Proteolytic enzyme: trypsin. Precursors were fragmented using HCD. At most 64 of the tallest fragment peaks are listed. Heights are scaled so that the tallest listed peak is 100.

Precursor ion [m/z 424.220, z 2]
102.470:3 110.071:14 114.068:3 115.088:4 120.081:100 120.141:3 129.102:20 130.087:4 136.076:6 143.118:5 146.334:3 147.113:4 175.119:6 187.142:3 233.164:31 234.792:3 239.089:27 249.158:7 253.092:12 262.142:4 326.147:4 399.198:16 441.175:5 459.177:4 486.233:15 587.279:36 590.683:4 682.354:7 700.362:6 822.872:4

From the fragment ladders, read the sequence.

The neutral mass is 846.425 Da for the 2+ precursor at m/z 424.220.

y series, C-terminal end first, starting from the mass of water plus a proton (19.018):
y1 147.113: +128.095 = K
y2 262.142: +115.029 = D
y3 399.198: +137.056 = H
y4 486.233: +87.035 = S
y5 587.279: +101.046 = T
y6 700.362: +113.083 = L/I
Going from the last y ion to the whole peptide (MH+): 147.07 = F

Matched to FLTSHDK, 846.424 Da calc. The steps do not tell L from I, so the letters chosen there are not shown by the ladders.

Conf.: 99%
Assignments:
110.071: Imm-H
120.081: Imm-F
129.102: y1-18
130.087: y1-17
147.113: y1
233.164: a2
253.092: int. HD
262.142: y2
326.147: int. TSH
399.198: y3
441.175: int. TSHD
486.233: y4
587.279: y5
682.354: y6-18
700.362: y6